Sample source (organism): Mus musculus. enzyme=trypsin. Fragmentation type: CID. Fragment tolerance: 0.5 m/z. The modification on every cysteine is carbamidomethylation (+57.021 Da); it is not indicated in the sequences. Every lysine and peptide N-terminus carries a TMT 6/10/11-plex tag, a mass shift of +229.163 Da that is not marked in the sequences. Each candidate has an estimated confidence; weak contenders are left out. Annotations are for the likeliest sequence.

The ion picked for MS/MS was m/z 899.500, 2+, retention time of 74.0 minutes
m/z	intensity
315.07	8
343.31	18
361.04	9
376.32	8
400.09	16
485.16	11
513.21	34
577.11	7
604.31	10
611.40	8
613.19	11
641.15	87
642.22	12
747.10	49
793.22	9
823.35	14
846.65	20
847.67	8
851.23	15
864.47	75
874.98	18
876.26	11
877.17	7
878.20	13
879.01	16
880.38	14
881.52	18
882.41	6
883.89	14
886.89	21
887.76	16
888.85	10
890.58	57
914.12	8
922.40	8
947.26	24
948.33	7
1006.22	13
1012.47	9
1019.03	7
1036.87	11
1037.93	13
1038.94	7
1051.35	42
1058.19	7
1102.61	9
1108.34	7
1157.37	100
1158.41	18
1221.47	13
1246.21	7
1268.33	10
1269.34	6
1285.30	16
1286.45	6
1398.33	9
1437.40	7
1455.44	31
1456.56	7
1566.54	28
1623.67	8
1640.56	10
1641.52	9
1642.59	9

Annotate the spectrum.
mz,ion
361.04,y3 +EGR
577.11,y5 +SE
747.10,y7 +GL
876.26,y8 +E
947.26,y9 +A
1157.37,y11 +PI
1285.30,y12 +Q
1398.33,y13 +L
1455.44,y14 +G
400.09,b2 +LG
513.21,b3 +L
641.15,b4 +Q
851.23,b6 +PI
922.40,b7 +A
1051.35,b8 +E
1108.34,b9 +G
1221.47,b10 +L
1566.54,b13 +SEE
1623.67,b14 +G
1268.33,y12-NH3
315.07,a1
485.16,a3
613.19,a4
823.35,a6
890.58,p-H2O(2+)
642.22,b4+i
877.17,y8+i
948.33,y9+i
1158.41,y11+i
1269.34,y12-NH3+i
1286.45,y12+i
1456.56,y14+i

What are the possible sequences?
1. LGLQPIAEGLSEEGR | 99%

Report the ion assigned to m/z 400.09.
The peak at m/z 400.09 comes from b2, that is, the first 2 residues (LG), charge 1+.

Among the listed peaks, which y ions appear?
y3, y5, y7, y8, y9, y11, y12, y13 and y14.

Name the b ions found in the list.
b2, b3, b4, b6, b7, b8, b9, b10, b13 and b14.